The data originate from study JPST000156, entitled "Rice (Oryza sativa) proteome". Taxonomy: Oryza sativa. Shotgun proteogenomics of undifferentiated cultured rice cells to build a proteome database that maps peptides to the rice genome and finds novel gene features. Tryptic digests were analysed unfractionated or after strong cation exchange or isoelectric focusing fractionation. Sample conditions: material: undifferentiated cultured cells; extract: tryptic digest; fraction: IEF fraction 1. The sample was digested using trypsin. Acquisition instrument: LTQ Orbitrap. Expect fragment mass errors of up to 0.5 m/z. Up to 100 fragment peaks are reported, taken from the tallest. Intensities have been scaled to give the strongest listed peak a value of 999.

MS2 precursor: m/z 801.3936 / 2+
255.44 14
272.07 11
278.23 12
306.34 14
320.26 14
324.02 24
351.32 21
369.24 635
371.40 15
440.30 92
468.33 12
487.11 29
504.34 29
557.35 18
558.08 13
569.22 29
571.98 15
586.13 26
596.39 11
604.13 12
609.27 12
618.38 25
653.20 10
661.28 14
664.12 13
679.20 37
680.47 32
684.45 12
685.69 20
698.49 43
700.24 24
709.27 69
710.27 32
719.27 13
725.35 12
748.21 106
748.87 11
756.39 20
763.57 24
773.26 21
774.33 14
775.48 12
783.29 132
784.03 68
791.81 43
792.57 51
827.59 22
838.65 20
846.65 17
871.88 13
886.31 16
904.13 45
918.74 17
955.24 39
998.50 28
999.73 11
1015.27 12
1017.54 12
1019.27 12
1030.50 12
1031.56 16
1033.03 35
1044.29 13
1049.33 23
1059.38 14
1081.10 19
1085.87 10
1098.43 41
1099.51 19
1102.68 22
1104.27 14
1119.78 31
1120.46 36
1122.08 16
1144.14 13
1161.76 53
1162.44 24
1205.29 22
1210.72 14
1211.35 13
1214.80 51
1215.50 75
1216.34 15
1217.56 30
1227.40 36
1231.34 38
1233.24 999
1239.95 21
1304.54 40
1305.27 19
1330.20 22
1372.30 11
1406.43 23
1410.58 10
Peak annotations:
- y3, 369.24
- y4, 440.30
- y5, 569.22
- y12^2+, 709.27
- y8, 955.24
- b10, 1162.44
- b11-18, 1215.50
- y10, 1217.56
- b11, 1233.24
- y11, 1304.54
Possible peptides: {"AIISDFQEEEAPPR": 0.99}
Formula: C70H108N18O25
Mass error: -0.4 ppm
Matched intensity: 50%
Taxon: Oryza sativa
Residues whose order the peaks leave open: A1-I2, D5-F6, Q7-E9, P12-R14